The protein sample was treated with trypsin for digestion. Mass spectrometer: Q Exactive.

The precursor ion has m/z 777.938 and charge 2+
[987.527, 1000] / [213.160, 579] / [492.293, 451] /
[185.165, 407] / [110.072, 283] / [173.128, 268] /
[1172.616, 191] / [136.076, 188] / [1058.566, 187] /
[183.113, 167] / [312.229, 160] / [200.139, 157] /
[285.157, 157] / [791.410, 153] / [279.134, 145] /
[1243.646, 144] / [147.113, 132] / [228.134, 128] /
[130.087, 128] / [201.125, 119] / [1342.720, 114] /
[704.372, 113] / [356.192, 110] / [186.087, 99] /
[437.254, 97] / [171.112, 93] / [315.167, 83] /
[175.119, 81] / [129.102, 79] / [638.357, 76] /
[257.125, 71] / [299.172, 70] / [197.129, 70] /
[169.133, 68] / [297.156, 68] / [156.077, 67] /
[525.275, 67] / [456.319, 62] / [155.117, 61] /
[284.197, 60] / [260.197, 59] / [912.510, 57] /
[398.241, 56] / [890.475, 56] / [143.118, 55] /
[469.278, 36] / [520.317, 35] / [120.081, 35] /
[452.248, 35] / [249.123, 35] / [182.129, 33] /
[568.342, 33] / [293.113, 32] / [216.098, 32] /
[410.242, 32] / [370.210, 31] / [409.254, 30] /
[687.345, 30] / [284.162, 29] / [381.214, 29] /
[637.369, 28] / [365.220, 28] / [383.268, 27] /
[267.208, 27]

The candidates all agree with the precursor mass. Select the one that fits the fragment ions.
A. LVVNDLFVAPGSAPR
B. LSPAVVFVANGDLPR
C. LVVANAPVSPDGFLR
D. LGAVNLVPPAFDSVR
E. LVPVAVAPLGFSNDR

Chosen: C (LVVANAPVSPDGFLR). How many b and y ions match? 5 for A, 2 for B, 14 for C, 5 for D and 3 for E.

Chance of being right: 99%
Peak annotations: 175.119 y1, 492.293 y4, 704.372 y6, 791.410 y7, 890.475 y8, 987.527 y9, 1058.566 y10, 1172.616 y11, 1243.646 y12, 1342.720 y13, 213.160 b2, 312.229 b3, 383.268 b4, 568.342 b6, 687.345 y6-NH3, 185.165 a2, 143.118 int. VA-CO, 169.133 int. PV-CO, 171.112 int. VA, 186.087 int. AN, 197.129 int. PV, 257.125 int. ANA, 284.162 int. PVS, 285.157 int. VAN, 356.192 int. VANA, 381.214 int. PVSP, 120.081 imm(F)